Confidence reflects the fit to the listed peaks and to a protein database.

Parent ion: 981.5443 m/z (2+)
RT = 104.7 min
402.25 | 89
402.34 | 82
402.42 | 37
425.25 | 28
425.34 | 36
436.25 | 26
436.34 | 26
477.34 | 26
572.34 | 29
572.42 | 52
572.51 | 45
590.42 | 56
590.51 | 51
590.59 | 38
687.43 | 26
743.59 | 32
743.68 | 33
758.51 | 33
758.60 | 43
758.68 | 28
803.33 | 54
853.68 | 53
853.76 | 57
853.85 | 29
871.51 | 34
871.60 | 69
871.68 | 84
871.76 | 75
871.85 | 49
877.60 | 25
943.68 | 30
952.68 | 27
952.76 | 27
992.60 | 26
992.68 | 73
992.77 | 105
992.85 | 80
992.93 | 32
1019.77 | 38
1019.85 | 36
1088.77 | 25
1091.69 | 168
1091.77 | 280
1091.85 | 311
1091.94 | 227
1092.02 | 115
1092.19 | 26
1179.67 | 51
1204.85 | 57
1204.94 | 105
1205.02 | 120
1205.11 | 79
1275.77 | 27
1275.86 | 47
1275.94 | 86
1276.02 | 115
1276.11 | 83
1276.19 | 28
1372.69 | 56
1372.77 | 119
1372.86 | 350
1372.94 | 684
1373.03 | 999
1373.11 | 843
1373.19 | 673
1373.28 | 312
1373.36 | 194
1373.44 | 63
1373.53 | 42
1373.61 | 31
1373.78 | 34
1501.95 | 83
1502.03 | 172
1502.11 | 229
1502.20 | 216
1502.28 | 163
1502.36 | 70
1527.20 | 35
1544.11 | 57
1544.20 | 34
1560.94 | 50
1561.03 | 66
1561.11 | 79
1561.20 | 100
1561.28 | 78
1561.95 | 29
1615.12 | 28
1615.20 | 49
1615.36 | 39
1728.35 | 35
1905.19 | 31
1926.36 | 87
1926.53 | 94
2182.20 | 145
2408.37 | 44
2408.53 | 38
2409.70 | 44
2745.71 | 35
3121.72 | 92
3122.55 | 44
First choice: FSLIEPAIVDTNLLSTTK
Assignment confidence: 90%
PTMs: none
Elemental formula: C89H148N20O29
Calculated mass: 1961.0721 Da
Precursor error: +1.0 ppm
Share of listed intensity explained: 23%
Cleavages seen: 10 of 17
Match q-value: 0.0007
Protein: Short chain dehydrogenase family protein (TS59_0333, A0AAE2EJE6)
Neutral mass: 1961.074 Da
Peak assignments: y(4) = 436.34, b(5)-H2O = 572.42, b(5) = 590.42, b(7) = 758.51, b(8)-H2O = 853.76, b(8) = 871.68, y(8) = 877.60, b(9)-H2O = 952.76, y(9) = 992.77, y(10) = 1091.85, y(11) = 1205.02, y(12) = 1276.02, y(13) = 1373.03, y(14) = 1502.11, b(14) = 1527.20, y(15) = 1615.20, y(16) = 1728.35

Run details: Species in the dataset: Mycoplasmoides genitalium G37 and Mycoplasma mycoides subsp. capri str. GM12. Experimental condition: strain: JCVI-Syn3A; material: membrane-enriched cell fraction; genotype: synthetic minimal genome; medium: SP4 medium with 3 mg/mL maltose; time: stationary phase; extract: trypsin/Lys-C digest, C18 cleanup. Digestion enzyme: trypsin. Spectrometer: LTQ Orbitrap Velos Pro. Fragment masses are of low resolution, good to about 0.5 m/z.